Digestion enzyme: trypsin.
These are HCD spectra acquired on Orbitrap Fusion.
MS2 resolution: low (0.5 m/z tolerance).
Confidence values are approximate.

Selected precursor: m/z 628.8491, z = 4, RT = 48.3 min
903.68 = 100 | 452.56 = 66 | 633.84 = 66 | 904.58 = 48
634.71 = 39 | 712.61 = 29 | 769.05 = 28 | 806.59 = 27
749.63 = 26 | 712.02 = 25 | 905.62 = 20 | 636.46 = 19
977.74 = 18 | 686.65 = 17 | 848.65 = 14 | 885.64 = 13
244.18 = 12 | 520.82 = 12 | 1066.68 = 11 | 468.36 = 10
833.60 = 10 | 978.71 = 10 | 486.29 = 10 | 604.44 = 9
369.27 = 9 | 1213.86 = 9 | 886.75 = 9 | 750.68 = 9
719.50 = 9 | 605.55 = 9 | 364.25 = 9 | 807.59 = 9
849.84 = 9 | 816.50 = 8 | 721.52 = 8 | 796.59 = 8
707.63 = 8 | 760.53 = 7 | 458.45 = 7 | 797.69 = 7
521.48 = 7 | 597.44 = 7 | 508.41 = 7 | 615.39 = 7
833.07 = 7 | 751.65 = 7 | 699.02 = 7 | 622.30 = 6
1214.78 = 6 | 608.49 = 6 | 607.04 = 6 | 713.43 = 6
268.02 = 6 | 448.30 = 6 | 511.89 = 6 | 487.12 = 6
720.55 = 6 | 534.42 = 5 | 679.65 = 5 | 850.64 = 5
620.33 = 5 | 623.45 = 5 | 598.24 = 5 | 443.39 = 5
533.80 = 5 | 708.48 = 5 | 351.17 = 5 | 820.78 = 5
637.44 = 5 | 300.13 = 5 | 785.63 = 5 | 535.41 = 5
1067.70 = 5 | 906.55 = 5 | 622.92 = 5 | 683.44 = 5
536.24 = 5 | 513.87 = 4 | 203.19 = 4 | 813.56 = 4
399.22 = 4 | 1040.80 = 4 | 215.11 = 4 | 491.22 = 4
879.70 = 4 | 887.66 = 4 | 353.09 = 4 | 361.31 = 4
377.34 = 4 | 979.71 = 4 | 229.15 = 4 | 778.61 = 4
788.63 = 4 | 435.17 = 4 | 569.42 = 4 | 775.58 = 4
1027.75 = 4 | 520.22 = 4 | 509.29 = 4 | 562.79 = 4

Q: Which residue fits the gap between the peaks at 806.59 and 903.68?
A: Delta = 97.09; match: proline (P) (residue mass 97.05).

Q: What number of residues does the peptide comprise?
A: It contains 24 residues.

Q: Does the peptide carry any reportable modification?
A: Negative.

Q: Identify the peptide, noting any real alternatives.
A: TIHGGIGLVELGVPEHPVAQPVHR (confidence 99%)

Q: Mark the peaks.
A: 508.41 [y4], 707.63 [y6], 806.59 [y7], 903.68 [y8], 452.56 [y8^2], 1040.80 [y9], 633.84 [y11^2], 712.02 [y13^2], 833.07 [y15^2], 749.63 [b8], 848.65 [b9], 977.74 [b10], 788.63 [y7-H2O], 885.64 [y8-H2O], 796.59 [b16-H2O^2], 636.46 [y5 or b7], 721.52 [a8 or y21^3], 750.68 [b8 iso1], 807.59 [y7 iso1], 849.84 [b9 iso1], 886.75 [y8-H2O iso1], 904.58 [y8 iso1], 978.71 [b10 iso1]

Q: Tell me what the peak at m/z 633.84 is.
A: m/z 633.84 = y11^2; the last 11 residues (PEHPVAQPVHR), charge 2+.

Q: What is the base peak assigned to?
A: That peak, m/z 903.68, is y8: the last 8 residues (PVAQPVHR), charge 1+.

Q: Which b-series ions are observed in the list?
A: b8, b9 and b10.

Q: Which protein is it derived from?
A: ATP-dependent RNA helicase DEAH11, chloroplastic (At4g01020, P0CE10), residues 1763 to 1786 (not unique: other genes encoding it, 2).